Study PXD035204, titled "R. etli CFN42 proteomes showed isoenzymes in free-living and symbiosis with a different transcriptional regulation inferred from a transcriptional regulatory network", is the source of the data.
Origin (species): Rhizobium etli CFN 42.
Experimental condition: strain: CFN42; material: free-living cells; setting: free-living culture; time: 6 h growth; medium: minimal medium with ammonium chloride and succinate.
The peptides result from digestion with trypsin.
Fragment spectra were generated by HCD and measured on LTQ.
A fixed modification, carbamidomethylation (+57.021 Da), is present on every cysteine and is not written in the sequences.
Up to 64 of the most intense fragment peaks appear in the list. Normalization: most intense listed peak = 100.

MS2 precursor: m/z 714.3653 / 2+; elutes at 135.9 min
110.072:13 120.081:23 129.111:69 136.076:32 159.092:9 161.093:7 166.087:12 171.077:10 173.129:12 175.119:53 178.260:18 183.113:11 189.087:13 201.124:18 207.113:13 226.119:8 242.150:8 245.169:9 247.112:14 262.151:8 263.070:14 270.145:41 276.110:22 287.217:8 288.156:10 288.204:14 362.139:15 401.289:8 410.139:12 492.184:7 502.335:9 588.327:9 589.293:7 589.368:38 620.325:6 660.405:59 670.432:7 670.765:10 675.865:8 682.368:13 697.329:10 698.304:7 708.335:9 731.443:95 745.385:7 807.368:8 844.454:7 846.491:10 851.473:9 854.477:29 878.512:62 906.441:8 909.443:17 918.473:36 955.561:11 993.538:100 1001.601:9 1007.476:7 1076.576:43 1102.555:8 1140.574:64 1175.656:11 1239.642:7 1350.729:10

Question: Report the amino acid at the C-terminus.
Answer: That is arginine (R).

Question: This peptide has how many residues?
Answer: It contains 13 residues.

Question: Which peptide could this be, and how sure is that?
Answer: STVM[Oxidation]DFAASTLLR (confident)

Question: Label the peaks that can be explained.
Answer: imm F = 120.081, a2 = 161.093, b2-18 = 171.077, internal TV-28 = 173.129, y1 = 175.119, internal TV-18 = 183.113, b2 = 189.087, internal TV = 201.124, internal VM[Oxidation] = 247.112, internal M[Oxidation]D = 263.070, b3-18 = 270.145, b3 = 288.156, y2 = 288.204, internal VM[Oxidation]D = 362.139, y3 = 401.289, internal M[Oxidation]DF = 410.139, y4 = 502.335, y11-64(2+) = 588.327, y5 = 589.368, y11(2+) = 620.325, y6 = 660.405, p-64(2+) = 682.368, y7 = 731.443, y8 = 878.512, y9 = 993.538, y10-64 = 1076.576, y10 = 1140.574, y11 = 1239.642

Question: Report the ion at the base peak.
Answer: Ion y9 is the peak at m/z 993.538: the last 9 residues (DFAASTLLR), charge 1+.

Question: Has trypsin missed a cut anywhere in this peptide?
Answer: Zero.